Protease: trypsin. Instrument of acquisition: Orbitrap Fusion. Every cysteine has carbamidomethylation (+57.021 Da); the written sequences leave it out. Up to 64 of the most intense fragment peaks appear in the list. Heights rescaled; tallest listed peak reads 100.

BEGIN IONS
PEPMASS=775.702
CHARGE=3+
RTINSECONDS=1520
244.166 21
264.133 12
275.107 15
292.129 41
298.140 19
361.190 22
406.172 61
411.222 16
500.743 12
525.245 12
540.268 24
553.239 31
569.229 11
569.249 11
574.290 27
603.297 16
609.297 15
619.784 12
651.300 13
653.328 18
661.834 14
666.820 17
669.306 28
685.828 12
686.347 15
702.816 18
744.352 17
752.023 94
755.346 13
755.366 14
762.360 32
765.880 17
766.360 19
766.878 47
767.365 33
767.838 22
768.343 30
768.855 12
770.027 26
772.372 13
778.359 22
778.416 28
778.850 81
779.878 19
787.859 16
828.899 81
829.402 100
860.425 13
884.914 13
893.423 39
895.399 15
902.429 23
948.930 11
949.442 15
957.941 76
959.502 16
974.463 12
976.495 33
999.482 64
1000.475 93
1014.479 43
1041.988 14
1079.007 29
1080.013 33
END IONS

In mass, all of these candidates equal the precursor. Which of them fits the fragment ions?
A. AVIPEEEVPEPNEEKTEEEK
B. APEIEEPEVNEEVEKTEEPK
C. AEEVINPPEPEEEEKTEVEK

Answer: B

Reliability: firm
Peak labels: 244.166 -> y2, 298.140 -> b3, 411.222 -> b4, 540.268 -> b5, 603.297 -> y5, 609.297 -> y10++, 651.300 -> b6-H2O, 669.306 -> b6, 752.023 -> y19+++, 766.360 -> b7, 770.027 -> p-NH3+++, 828.899 -> y14++, 829.402 -> y14++ 13C, 860.425 -> y7, 884.914 -> y15-NH3++, 893.423 -> y15++, 895.399 -> b8, 948.930 -> y16-H2O++, 957.941 -> y16++, 959.502 -> y8, 1014.479 -> y17++, 1079.007 -> y18++
Looks chimeric with: YQNFPNDVNVGER [z=2] - 292.129 -> b2, 406.172 -> b3, 553.239 -> b4, 574.290 -> y5, 902.429 -> y8, 999.482 -> y9